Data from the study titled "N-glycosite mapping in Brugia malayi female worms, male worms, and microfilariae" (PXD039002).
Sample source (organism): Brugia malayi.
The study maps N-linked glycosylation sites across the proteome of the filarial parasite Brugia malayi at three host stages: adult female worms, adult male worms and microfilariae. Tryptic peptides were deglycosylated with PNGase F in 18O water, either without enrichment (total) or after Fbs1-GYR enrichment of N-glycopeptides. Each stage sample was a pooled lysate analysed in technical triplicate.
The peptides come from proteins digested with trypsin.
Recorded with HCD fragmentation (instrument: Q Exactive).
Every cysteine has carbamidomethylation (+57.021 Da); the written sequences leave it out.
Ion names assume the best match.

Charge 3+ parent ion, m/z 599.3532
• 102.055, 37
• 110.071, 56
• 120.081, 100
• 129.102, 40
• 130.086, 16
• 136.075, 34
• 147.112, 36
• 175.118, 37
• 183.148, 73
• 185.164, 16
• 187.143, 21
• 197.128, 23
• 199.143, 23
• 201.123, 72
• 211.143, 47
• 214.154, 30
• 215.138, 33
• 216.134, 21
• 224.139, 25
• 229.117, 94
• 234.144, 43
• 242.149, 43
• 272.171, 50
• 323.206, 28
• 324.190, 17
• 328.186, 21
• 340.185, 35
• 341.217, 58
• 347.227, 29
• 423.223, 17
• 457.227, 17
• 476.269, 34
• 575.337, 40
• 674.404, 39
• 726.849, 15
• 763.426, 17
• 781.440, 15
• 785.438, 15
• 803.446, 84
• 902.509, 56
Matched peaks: 147.112 (y1 +K), 234.144 (y2 +S), 347.227 (y3 +L), 476.269 (y4 +E), 575.337 (y5 +V), 674.404 (y6 +V), 803.446 (y7 +E), 902.509 (y8 +V), 242.149 (b2 +QL), 341.217 (b3 +V), 781.440 (b7), 129.102 (y1-H2O), 130.086 (y1-NH3), 216.134 (y2-H2O), 785.438 (y7-H2O), 224.139 (b2-H2O), 323.206 (b3-H2O), 324.190 (b3-NH3), 763.426 (b7-H2O), 214.154 (a2), 183.148 (int. PI-CO), 187.143 (int. TL-CO), 197.128 (int. VP), 199.143 (int. VV), 201.123 (int. LS), 211.143 (int. PI), 215.138 (int. TL), 229.117 (int. VE), 328.186 (int. VEV), 340.185 (int. PIE), 457.227 (int. EVVE), 102.055 (immonium E)
Interpretation: QLVPIETLVEVVELSK, very high
Mods: none
Elemental formula: C82H142N18O26
Monoisotopic mass: 1795.0343 Da
Precursor mass error: +1.9 ppm
Matched intensity: 78%
Bond coverage: 11 of 15
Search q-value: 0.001
Observed mass: 1795.038 Da
Stretches of unproven order: Q1-L2, P4-T7